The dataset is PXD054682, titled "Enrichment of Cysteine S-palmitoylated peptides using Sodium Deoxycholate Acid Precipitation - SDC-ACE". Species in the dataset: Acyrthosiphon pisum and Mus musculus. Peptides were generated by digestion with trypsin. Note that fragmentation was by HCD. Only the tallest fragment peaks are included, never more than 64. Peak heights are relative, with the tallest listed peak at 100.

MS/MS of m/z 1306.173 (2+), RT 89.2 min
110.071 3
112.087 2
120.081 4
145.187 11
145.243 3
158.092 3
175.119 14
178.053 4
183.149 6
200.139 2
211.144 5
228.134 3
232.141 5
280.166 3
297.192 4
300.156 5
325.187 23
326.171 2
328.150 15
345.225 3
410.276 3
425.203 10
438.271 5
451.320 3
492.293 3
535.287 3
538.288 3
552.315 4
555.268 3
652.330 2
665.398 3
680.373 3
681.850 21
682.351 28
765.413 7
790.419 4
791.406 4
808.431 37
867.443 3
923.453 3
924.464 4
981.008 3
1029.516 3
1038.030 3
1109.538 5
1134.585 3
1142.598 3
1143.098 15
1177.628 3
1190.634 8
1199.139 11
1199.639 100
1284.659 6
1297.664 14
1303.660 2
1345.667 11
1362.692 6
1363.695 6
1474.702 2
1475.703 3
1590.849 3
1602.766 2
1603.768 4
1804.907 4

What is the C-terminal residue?
That is arginine (R).

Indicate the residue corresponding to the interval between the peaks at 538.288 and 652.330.
It works out to 114.042, which fits asparagine (N) (residue mass 114.043).

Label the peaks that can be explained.
| m/z | ion |
|---|---|
| 112.087 | imm(R-NH3) |
| 120.081 | imm(F) |
| 158.092 | y1-NH3 |
| 175.119 | y1 |
| 183.149 | internal LP-CO |
| 200.139 | internal LN-CO |
| 211.144 | internal LP |
| 228.134 | internal LN |
| 232.141 | y2 |
| 300.156 | a3 |
| 325.187 | internal PLN |
| 326.171 | internal DLP |
| 328.150 | b3 |
| 345.225 | y3 |
| 425.203 | b4 |
| 438.271 | internal LPLN |
| 492.293 | y4 |
| 538.288 | b5 |
| 552.315 | internal PLNIN |
| 555.268 | internal PRWD |
| 652.330 | b6 |
| 665.398 | internal PLNINI |
| 680.373 | y6 |
| 681.850 | y11++ |
| 682.351 | y11++ iso1 |
| 765.413 | b7 |
| 790.419 | y7-H2O |
| 791.406 | y7-NH3 |
| 808.431 | y7 |
| 923.453 | y8 |
| 1109.538 | y9 |
| 1142.598 | y19++ |
| 1190.634 | y20-NH3++ |
| 1199.139 | y20++ |
| 1297.664 | prec-NH3++ |
| 1345.667 | y11-NH3 |
| 1362.692 | y11 |
| 1363.695 | y11 iso1 |
| 1474.702 | y12-NH3 |
| 1475.703 | y12-NH3 iso1 |
| 1602.766 | y13-NH3 |
| 1603.768 | y13-NH3 iso1 |

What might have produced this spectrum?
(+42.01)-GDLPLNINIQEPRWDQSTFLGR
Estimated confidence: almost certain

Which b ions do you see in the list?
b3, b4, b5, b6 and b7.